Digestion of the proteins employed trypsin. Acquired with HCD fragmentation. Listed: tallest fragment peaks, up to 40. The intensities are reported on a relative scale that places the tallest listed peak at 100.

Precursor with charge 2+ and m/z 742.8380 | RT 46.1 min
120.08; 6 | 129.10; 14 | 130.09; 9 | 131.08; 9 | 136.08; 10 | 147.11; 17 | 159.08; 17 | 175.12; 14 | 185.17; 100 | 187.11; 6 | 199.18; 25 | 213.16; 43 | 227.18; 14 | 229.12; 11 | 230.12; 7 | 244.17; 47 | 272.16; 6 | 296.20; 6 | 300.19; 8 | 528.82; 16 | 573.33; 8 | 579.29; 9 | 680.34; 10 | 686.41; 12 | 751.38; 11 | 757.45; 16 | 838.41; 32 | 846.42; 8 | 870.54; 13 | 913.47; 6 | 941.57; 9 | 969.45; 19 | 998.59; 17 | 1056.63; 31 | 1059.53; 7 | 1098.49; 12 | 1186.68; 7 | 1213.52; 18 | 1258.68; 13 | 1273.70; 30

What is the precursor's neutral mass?
1483.661 Da; that is (m/z − 1.00728) times 2.

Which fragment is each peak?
[(120.08, "immonium F"), (131.08, "a2"), (159.08, "b2"), (175.12, "y1"), (230.12, "ATG internal"), (244.17, "a3"), (272.16, "b3"), (579.29, "y5"), (680.34, "y6"), (751.38, "y7"), (838.41, "y8"), (969.45, "y9"), (1098.49, "y10"), (1213.52, "y11")]

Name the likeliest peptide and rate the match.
{"SALDEMSATGAFER": "secure, 99%"}

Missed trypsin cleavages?
Missed cleavages: none.